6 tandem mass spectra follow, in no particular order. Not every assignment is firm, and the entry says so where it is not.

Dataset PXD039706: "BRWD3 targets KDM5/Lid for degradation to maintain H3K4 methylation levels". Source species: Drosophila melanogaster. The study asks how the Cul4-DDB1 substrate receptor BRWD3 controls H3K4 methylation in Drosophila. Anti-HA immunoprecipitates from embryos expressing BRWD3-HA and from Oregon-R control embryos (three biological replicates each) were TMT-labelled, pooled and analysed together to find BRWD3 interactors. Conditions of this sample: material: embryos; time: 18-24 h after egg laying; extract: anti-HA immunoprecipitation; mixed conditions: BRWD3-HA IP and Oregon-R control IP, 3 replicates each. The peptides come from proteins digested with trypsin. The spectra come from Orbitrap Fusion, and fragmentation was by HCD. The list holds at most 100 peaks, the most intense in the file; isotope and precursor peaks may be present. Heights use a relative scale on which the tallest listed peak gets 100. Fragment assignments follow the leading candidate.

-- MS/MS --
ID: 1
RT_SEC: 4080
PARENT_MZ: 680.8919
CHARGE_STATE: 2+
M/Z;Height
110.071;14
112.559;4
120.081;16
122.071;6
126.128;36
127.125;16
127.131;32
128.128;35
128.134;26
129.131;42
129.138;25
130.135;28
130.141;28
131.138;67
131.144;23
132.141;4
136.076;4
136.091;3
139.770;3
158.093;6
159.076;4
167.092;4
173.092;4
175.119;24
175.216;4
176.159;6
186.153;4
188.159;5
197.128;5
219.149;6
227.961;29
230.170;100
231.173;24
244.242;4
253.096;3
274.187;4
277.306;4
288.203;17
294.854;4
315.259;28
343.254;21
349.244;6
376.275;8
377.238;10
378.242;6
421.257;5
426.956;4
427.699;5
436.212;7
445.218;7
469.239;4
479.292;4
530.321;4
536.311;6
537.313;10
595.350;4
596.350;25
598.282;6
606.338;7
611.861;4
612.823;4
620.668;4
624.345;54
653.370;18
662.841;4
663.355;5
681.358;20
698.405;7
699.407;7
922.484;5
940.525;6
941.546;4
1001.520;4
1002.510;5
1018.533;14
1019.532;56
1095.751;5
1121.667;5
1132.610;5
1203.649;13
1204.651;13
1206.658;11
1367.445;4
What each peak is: 175.12 y1, 274.19 y2, 421.26 y3, 1018.53 y9, 343.25 b1, 698.41 b5, 940.53 b7, 158.09 y1-17, 315.26 a1, 120.08 imm(F), 230.17 cleaved tag, 126.13 reporter ion, 127.13 reporter ion, 127.13 reporter ion, 128.13 reporter ion, 128.13 reporter ion, 129.13 reporter ion, 129.14 reporter ion, 130.14 reporter ion, 130.14 reporter ion, 131.14 reporter ion, 131.14 reporter ion, 132.14 reporter ion iso1, 231.17 cleaved tag iso1
Best hit: [+229.1629]-IPGSNLEFVR - 70%

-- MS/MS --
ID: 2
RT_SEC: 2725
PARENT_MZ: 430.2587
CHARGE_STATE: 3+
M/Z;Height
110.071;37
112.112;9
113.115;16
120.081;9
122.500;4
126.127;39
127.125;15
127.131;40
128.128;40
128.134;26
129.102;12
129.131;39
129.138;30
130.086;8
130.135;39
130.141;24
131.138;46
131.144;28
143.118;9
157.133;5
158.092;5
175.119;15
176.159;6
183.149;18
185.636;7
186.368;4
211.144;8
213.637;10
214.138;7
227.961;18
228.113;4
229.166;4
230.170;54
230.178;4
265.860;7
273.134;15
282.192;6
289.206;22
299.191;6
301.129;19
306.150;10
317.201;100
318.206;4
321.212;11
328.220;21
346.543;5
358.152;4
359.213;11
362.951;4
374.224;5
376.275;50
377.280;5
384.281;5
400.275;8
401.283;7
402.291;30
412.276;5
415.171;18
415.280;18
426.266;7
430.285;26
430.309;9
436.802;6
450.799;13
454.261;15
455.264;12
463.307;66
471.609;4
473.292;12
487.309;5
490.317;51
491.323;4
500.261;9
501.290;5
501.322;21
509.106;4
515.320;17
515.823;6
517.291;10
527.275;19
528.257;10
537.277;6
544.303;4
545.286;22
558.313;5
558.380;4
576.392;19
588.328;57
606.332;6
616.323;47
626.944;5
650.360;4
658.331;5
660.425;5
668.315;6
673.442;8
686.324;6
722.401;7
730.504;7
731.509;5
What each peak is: -
Best hit: no confident match

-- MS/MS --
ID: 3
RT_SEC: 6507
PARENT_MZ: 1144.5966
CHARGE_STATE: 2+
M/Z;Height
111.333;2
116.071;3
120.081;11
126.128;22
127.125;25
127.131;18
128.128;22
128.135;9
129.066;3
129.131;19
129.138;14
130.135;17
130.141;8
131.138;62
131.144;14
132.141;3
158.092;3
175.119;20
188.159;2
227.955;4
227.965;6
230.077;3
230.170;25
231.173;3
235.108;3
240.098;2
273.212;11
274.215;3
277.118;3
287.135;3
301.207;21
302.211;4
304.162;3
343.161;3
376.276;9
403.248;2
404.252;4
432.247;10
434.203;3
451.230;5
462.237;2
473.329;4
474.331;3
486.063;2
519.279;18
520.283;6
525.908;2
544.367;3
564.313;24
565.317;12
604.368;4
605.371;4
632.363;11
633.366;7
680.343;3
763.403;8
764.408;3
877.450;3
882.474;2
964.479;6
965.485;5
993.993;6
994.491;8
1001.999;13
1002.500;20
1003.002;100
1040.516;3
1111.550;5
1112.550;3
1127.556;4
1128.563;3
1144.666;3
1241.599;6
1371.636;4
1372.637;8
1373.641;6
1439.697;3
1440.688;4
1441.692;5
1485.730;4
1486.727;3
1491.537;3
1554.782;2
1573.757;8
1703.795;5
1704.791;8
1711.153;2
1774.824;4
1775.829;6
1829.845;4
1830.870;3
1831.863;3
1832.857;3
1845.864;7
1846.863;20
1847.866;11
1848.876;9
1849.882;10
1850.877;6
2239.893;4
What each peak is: -
Best hit: no peptide assigned

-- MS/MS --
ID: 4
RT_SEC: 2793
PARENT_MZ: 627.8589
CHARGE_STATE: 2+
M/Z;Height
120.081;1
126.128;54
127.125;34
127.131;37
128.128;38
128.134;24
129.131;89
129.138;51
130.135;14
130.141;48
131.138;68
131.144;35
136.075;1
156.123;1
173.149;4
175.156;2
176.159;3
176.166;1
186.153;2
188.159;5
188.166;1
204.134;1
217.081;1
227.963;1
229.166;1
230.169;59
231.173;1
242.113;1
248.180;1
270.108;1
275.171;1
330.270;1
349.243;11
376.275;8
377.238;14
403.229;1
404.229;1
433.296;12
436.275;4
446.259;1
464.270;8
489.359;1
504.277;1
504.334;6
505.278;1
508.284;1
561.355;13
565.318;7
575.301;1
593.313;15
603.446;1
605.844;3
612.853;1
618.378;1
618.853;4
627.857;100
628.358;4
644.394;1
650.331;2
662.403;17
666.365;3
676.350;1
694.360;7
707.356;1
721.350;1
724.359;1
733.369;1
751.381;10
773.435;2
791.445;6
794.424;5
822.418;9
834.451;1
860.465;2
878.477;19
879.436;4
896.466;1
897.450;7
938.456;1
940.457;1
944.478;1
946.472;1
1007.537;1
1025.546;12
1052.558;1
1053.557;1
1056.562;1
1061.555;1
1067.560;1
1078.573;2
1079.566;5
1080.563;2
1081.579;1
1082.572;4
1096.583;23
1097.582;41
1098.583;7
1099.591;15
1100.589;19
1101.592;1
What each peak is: -
Best hit: unassigned

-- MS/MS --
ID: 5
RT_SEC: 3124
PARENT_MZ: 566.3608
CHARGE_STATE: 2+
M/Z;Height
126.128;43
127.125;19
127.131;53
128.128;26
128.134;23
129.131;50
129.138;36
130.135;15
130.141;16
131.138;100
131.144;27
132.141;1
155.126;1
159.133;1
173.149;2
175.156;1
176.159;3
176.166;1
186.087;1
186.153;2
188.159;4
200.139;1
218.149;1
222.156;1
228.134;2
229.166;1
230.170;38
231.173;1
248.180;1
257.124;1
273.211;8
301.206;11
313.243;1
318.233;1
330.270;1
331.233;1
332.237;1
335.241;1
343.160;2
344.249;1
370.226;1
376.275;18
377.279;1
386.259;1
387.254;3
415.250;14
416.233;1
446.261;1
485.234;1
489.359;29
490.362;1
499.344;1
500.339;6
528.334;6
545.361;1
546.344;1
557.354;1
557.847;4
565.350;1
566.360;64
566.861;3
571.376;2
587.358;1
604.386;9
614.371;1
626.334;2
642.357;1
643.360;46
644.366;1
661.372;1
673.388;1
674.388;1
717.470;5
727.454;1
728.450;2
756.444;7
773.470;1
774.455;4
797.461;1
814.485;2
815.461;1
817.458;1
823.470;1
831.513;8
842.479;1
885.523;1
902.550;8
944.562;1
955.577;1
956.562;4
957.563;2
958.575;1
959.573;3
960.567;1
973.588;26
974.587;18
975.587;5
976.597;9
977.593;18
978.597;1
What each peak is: -
Best hit: unknown

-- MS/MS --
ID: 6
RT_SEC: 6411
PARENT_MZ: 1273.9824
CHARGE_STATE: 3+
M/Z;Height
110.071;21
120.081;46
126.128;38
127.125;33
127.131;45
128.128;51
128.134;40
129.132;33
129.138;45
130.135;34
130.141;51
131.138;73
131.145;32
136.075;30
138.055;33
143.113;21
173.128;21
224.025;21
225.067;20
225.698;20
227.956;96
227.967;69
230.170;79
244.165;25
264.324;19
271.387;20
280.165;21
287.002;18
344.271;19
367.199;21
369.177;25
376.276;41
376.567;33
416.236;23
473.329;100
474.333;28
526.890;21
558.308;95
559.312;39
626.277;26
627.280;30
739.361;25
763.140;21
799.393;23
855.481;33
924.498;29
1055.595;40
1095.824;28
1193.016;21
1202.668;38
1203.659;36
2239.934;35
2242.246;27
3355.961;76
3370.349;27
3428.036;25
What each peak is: -
Best hit: no reliable match